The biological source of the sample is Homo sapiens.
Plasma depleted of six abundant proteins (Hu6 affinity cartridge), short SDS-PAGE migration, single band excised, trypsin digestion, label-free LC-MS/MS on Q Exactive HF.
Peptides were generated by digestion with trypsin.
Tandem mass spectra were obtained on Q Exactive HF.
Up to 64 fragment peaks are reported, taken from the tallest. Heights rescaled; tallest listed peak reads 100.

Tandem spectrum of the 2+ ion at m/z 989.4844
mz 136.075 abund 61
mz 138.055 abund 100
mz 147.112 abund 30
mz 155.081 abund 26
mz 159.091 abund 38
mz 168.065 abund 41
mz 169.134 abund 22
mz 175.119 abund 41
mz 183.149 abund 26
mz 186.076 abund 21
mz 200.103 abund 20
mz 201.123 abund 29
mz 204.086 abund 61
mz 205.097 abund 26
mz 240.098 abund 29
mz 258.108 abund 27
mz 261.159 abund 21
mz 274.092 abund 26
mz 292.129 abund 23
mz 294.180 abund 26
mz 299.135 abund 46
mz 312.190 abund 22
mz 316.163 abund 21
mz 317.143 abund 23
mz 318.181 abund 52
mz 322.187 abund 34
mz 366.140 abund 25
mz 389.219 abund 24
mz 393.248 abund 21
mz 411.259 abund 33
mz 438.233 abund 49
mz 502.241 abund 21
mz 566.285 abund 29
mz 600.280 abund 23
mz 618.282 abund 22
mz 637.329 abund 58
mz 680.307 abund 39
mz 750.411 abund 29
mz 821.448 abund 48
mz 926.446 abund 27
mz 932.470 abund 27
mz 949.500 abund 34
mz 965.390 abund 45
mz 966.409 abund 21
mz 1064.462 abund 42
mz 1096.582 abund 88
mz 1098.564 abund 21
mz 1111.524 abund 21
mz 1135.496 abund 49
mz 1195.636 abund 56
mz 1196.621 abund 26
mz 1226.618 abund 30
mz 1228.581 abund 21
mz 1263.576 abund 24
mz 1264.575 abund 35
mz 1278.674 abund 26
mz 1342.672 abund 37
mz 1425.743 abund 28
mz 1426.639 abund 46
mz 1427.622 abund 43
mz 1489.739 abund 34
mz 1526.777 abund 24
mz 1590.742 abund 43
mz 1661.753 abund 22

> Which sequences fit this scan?
STQATFM(ox)VFQALAQYQK
Certainty: firm
Close rivals: nothing close

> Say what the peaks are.
136.08 → immonium Y
147.11 → y(1)+
299.14 → b(3)-H2O+
317.14 → b(3)+
438.23 → y(3)+
566.29 → y(4)+
618.28 → b(6)-H2O+
637.33 → y(5)+
750.41 → y(6)+
821.45 → y(7)+
932.47 → y(8)-NH3+
949.50 → y(8)+
1096.58 → y(9)+
1195.64 → y(10)+
1228.58 → b(11)+
1278.67 → y(11)-CH4SO+
1342.67 → y(11)+
1425.74 → y(12)-CH4SO+
1489.74 → y(12)+

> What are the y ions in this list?
y1, y3, y4, y5, y6, y7, y8, y9, y10, y11 and y12.